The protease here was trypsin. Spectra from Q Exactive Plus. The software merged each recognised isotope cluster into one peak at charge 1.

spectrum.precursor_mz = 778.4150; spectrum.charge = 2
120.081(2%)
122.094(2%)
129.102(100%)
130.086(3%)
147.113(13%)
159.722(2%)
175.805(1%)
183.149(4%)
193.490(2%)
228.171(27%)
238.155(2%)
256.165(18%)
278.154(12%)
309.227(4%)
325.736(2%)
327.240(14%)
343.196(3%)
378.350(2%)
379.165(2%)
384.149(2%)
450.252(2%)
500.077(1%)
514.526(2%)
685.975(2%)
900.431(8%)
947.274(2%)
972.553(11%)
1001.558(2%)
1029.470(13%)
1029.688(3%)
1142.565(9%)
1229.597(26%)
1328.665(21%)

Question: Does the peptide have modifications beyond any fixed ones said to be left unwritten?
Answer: No.

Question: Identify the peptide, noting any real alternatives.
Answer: VKVSLETYNMIMK
Estimated confidence: high

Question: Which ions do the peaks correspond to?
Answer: 129.102 [y1-H2O] | 228.171 [b2] | 1229.597 [y10] | 1328.665 [y11] | 327.240 [b3] | 1029.470 [y8] | 147.113 [y1] | 278.154 [y2] | 1142.565 [y9] | 900.431 [y7] | 309.227 [b3-H2O] | 130.086 [y1-NH3] | 379.165 [int TYN]

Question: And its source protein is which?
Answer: DUF218 domain-containing protein (NVIE_013080, A0A060HJ41), residues 35 to 47.

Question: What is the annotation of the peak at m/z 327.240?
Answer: Assignment for m/z 327.240: b3, i.e. the first 3 residues (VKV), charge 1+.

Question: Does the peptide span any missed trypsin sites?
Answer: After K2; 1 in total.